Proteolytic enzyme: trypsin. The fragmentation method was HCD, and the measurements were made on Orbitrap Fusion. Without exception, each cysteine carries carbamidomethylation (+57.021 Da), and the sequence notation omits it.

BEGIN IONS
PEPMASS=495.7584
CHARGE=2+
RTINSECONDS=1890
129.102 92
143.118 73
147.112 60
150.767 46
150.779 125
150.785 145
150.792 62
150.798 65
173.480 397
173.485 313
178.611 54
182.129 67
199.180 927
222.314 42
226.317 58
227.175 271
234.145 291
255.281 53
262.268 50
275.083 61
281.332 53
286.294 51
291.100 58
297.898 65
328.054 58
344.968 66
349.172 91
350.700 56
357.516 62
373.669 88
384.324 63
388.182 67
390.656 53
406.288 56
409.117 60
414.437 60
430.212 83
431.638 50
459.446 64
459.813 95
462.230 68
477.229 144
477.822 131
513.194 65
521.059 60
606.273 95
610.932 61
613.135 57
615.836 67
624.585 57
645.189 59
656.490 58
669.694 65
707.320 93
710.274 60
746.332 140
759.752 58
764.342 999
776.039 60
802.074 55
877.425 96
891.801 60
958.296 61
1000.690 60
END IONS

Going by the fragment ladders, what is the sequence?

Precursor: m/z 495.7584; charge: 2+; neutral mass: 989.502 Da.

The y series is read from the C-terminus and starts from water plus a proton (19.018):
y1 147.112: +128.094 = K
y2 234.145: +87.033 = S
y3 349.172: +115.027 = maybe D
y? 477.229: +128.057 = possibly Q, or A + G (order not shown)
y? 606.273: +129.044 = E
y? 707.320: +101.047 = T
y? 764.342: +57.022 = G
y? 877.425: +113.083 = L/I
Mass difference, last y ion to MH+: 113.08 = L/I

Putting the steps together: LLGTE[gap 128.057][gap 115.027]SK. This is not a full sequence. L is written for L/I.

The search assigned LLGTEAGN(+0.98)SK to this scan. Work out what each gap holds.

The gap of 128.057 is AG, calculated 128.059.
The gap of 115.027 is N(+0.98), calculated 115.027.
Calculated mass 989.503 Da; observed 989.502 Da.

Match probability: 98%
Assigned peaks: 129.102 (y1-H2O), 147.112 (y1), 199.180 (a2), 227.175 (b2), 234.145 (y2), 349.172 (y3), 373.669 (y8-H2O++), 388.182 (y4-H2O), 430.212 (y9-H2O++), 477.229 (y5), 606.273 (y6), 707.320 (y7), 746.332 (y8-H2O), 764.342 (y8), 877.425 (y9)